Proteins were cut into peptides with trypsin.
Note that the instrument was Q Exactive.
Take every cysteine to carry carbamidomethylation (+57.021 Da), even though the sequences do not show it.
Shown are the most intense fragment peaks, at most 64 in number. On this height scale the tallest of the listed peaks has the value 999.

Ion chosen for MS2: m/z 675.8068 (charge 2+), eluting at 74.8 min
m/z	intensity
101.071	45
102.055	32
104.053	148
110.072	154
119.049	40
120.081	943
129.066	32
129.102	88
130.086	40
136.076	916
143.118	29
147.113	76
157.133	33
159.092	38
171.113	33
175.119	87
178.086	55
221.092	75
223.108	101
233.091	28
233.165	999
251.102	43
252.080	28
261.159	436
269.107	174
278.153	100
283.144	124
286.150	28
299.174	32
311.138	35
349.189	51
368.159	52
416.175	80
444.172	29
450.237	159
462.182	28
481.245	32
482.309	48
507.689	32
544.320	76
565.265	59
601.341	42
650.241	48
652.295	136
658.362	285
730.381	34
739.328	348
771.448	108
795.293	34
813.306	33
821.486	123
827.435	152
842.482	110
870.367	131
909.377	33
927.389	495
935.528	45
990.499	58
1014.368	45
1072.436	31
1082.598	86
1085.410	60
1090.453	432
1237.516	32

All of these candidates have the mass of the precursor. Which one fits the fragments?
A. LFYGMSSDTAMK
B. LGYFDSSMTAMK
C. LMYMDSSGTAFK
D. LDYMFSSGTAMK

Pick A, LFYGMSSDTAMK. How many b and y ions does each candidate match? 13 for A, 8 for B, 2 for C and 5 for D.

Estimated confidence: very high, 99%
Assignments: [(233.165, "a2"), (120.081, "imm(F)"), (136.076, "imm(Y)"), (927.389, "y9"), (261.159, "b2"), (1090.453, "y10"), (739.328, "y7"), (450.237, "y4"), (104.053, "imm(M)"), (652.295, "y6"), (870.367, "y8"), (283.144, "internal FY-28"), (278.153, "y2"), (129.102, "y1-18"), (147.113, "y1"), (221.092, "internal YG"), (565.265, "y5"), (368.159, "internal FYG"), (349.189, "y3"), (130.086, "y1-17"), (311.138, "internal FY"), (909.377, "y9-18"), (1237.516, "y11"), (481.245, "b4"), (1072.436, "y10-18")]